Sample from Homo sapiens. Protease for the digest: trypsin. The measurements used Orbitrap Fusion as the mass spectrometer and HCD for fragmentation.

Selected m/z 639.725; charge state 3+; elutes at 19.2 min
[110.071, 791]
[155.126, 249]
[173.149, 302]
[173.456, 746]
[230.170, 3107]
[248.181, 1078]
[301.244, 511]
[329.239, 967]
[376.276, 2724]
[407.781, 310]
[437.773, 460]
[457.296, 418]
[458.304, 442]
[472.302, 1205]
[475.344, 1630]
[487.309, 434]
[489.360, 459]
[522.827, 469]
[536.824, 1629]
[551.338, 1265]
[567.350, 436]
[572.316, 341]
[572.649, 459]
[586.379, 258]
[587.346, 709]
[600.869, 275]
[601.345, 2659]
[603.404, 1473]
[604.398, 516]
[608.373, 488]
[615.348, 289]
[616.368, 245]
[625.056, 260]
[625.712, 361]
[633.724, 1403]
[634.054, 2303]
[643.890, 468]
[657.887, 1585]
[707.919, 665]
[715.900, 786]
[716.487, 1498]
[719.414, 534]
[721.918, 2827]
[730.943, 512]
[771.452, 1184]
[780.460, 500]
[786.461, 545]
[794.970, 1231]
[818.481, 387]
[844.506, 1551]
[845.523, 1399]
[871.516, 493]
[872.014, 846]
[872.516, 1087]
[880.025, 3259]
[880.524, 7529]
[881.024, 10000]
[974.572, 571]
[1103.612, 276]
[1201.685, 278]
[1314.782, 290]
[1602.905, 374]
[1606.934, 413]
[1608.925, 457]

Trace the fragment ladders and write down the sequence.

Given a precursor m/z of 639.725 and a charge of 3+, the neutral mass equals 1916.153 Da.

y ions in order from the C-terminus, measured from water plus a proton (19.018):
y1 376.276: +357.258 = K(+229.16)
y2 475.344: +99.068 = V
y3 603.404: +128.060 = Q
y4 716.487: +113.083 = L/I
y5 845.523: +129.036 = E
y6 974.572: +129.049 = E
y7 1103.612: +129.040 = E
The gap from the last y ion to the whole peptide (MH+) is 813.55, which corresponds to a gap, not read here

Here is the b series, read from the N-terminus and starting from a proton (1.007):
b1 329.239: +328.232 = V with the terminal +229.16
b2 457.296: +128.057 = Q
b ion 1201.685: +744.389 = a gap, not read here

Between the cleavages of b 457.296 and y 1103.612, by the precursor mass: 357.26 = K(+229.16)

The assignment is [TMT6plex]-VQK[TMT6plex]EEELQVK[TMT6plex], and calculation gives its mass as 1916.155 Da. The masses do not tell L from I, so that choice is not read from the ladders.

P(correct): 99%
Explained peaks: 230.170: whole tag, 301.244: a1+, 329.239: b1+, 376.276: y1+, 407.781: b3++, 457.296: b2+, 472.302: b4++, 475.344: y2+, 487.309: internal K[TMT6plex]E, 536.824: b5++, 586.379: y3-NH3+, 601.345: b6++, 603.404: y3+, 633.724: parent-H2O+++, 634.054: parent-NH3+++, 657.887: b7++, 716.487: y4+, 721.918: b8++, 730.943: y8++, 771.452: b9++, 786.461: y9-NH3++, 794.970: y9++, 845.523: y5+, 974.572: y6+, 1103.612: y7+, 1201.685: b6+